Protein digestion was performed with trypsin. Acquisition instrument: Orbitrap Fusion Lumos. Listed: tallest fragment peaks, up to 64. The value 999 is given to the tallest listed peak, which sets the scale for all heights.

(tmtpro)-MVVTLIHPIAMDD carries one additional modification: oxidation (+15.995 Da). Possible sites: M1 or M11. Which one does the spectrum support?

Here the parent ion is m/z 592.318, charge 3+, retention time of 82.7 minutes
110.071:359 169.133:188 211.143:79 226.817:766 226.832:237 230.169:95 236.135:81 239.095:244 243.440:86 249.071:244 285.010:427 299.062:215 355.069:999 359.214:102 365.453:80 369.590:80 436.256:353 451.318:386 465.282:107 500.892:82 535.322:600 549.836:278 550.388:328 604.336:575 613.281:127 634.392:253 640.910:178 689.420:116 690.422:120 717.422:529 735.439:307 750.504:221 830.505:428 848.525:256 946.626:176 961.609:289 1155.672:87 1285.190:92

Compatible with b1 at 436.256, b2 at 535.322 and b4 at 735.439: M11. Not compatible: M1. M11 bears the modification, and the peptide is (tmtpro)-MVVTLIHPIAM(ox)DD.

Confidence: 0.98
Ion assignments: 110.071: immonium H; 249.071: y2; 436.256: b1; 465.282: int(TLIH); 535.322: b2; 549.836: b7(2+); 613.281: y6-64; 634.392: b3; 690.422: b10(2+); 717.422: b4-18; 735.439: b4; 830.505: b5-18; 848.525: b5; 961.609: b6